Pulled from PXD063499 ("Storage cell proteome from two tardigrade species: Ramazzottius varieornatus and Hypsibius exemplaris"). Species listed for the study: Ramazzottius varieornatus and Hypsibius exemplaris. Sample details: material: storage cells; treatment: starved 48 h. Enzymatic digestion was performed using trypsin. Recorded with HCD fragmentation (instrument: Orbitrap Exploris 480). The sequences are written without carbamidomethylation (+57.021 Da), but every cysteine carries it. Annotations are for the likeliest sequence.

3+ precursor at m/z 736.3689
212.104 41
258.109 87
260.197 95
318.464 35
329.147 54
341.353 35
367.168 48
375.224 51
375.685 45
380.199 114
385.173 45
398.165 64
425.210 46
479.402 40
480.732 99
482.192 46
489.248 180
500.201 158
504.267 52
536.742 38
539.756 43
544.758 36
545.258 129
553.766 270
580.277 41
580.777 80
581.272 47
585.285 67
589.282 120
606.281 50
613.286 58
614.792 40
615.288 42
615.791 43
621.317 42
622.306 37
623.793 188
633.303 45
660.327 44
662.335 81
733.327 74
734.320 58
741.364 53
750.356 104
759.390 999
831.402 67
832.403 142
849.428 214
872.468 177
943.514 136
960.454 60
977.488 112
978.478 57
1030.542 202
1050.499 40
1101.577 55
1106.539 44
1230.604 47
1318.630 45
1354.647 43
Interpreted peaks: 260.197 is y2+ +LK, 375.224 is y3+ +D, 504.267 is y4+ +E, 662.335 is y6+ +SA, 759.390 is y7+ +P, 380.199 is y7++, 872.468 is y8+ +L, 943.514 is y9+ +A, 1030.542 is y10+ +S, 1101.577 is y11+ +A, 1230.604 is y12+ +E, 621.317 is b5+, 750.356 is b6+ +E, 375.685 is b6++, 849.428 is b7+ +V, 425.210 is b7++, 977.488 is b8+ +Q, 489.248 is b8++, 1106.539 is b9+ +E, 553.766 is b9++, 589.282 is b10++ +A, 741.364 is y7-H2O+, 733.327 is b6-NH3+, 367.168 is b6-NH3++, 831.402 is b7-H2O+, 832.403 is b7-NH3+, 960.454 is b8-NH3+, 480.732 is b8-NH3++, 544.758 is b9-H2O++, 545.258 is b9-NH3++, 580.277 is b10-H2O++, 580.777 is b10-NH3++, 623.793 is b11-H2O++, 258.109 is internal-QE, 329.147 is internal-QEA, 385.173 is internal-PSAE, 500.201 is internal-PSAED, 613.286 is internal-PSAEDL
Call: QLNHQEVQEASALPSAEDLK
Confidence in the match: 0.99
Error: -0.8 ppm | Share of listed intensity explained: 82% | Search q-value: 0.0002 | Taxon: Ramazzottius varieornatus | Observed mass: 2206.085 Da | Residues whose order the peaks leave open: Q1-Q5, S15-A16, L19-K20